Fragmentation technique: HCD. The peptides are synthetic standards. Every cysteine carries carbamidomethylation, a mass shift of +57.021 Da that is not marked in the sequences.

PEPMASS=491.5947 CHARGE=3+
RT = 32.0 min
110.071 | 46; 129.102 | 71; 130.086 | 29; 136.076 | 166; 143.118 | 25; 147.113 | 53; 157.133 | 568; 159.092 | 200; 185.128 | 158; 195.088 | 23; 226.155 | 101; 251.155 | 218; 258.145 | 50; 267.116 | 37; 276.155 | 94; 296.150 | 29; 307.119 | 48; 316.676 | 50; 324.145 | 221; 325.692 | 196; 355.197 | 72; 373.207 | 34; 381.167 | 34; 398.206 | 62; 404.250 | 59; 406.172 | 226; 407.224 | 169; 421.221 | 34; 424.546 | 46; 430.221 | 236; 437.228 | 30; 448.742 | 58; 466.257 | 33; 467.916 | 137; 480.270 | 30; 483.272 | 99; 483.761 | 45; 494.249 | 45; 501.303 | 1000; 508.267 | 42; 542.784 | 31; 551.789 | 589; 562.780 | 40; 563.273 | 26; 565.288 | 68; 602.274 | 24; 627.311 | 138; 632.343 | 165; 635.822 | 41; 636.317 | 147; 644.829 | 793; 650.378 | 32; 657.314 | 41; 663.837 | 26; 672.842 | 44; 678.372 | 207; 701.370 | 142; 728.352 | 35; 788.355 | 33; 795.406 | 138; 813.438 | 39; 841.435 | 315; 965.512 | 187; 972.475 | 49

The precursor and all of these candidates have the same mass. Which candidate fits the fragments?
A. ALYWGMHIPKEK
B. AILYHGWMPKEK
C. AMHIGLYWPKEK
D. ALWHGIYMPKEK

Answer: D

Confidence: 99%
Assigned peaks: y4 (501.303), y10 2+ (644.829), y9 2+ (551.789), a2 (157.133), b7 (841.435), y10 3+ (430.221), internal-WH (324.145), y4 2+ (251.155), b6 (678.372), imm W (159.092), y8 (965.512), imm Y (136.076), y5 (632.343), b2 (185.128), y10-NH3 2+ (636.317), y11 2+ (701.370), y6 (795.406), y11 3+ (467.916), internal-PK (226.155), y2 (276.155), internal-PKE (355.197), y1-H2O (129.102), b5 (565.288), y6 2+ (398.206), y3 (404.250), y1 (147.113), y5 2+ (316.676), y2-H2O (258.145), b8 (972.475), imm H (110.071), internal-LWHG (494.249), b4 (508.267), y10-H2O 2+ (635.822), a7 (813.438), b7 2+ (421.221), internal-WHG (381.167), a6 (650.378), y9-H2O 2+ (542.784), internal-LWH (437.228), a4 (480.270), y1-NH3 (130.086), internal-WH-CO (296.150), b11 2+ (663.837), internal-HG (195.088)